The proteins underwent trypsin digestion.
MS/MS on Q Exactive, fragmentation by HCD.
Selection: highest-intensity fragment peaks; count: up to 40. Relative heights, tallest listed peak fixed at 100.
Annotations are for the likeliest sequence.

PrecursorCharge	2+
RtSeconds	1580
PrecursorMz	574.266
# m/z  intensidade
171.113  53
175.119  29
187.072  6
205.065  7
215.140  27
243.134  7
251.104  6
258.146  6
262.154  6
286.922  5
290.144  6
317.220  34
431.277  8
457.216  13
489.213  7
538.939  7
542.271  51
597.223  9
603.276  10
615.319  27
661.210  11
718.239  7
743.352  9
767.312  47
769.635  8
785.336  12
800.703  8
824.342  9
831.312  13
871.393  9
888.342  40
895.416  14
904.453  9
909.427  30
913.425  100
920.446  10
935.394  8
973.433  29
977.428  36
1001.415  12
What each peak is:
171.11: b2
258.15: b3
317.22: y3
457.22: y9-CH4SO²⁺
489.21: y9²⁺
542.27: parent-CH4SO²⁺
743.35: y7
824.34: b9-CH4SO
831.31: b8
888.34: b9
913.43: y9-CH4SO
973.43: a10
977.43: y9
1001.42: b10
Proposed peptide: AVSM(+15.99)TSTDGLK with a sodium ion in place of a proton (+21.982 Da) (unlocalised), probability 90%
Neutral mass: 1146.517 Da